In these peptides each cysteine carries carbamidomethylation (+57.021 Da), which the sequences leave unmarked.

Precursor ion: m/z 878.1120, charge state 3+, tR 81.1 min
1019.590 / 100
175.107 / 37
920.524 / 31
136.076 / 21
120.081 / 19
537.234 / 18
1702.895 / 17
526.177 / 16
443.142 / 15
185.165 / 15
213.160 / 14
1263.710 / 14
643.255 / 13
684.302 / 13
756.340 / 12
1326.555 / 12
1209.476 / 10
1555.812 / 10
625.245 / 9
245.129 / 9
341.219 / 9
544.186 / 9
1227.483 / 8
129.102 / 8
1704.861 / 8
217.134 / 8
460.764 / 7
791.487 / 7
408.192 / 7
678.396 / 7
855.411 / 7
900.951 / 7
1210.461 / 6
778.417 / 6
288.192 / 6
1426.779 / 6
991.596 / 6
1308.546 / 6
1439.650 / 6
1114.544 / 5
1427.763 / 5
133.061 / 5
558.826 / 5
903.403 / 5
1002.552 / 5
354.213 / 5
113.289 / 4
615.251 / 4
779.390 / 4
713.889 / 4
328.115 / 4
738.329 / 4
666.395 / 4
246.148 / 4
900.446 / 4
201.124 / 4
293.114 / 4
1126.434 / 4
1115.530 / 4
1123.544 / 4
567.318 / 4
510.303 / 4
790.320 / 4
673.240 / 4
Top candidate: KGPAPLNLEVPFYEFPDDDTVIVG, 0.99
Modified residues: none | Formula: C123H182N26O38 | Mass error: +1.3 ppm | Explained intensity: 73% | Cleavages seen: 13 of 23 | Neutral mass: 2631.314 Da
Fragment assignments: b10+ 1019.590, y2+ 175.107, b9+ 920.524, immonium Y 136.076, immonium F 120.081, internal-PFYE 537.234, b15+ 1702.895, internal-PDDD 443.142, internal-VI-CO 185.165, internal-VI 213.160, b12+ 1263.710, internal-PDDDTV 643.255, internal-PFYEF 684.302, b14+ 1555.812, internal-PF 245.129, internal-LNL 341.219, internal-PDDDT 544.186, b5-H2O++ 217.134, b9++ 460.764, b8+ 791.487, internal-PFY 408.192, b7+ 678.396, b14++ 778.417, y3+ 288.192, b13+ 1426.779, a10+ 991.596, b20-H2O++ 1114.544, b11++ 558.826, b10-NH3+ 1002.552, b4+ 354.213, b13++ 713.889, internal-PDD 328.115, internal-TV 201.124, internal-YE 293.114, b20++ 1123.544, internal-PLNLE 567.318, b10++ 510.303

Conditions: Species: Scophthalmus maximus. Sample conditions: material: liver lipid droplets; time: 48 hours post-injection; treatment: PBS injection (control). Peptides were generated by digestion with trypsin. Instrument: Q Exactive HF (fragmentation by HCD).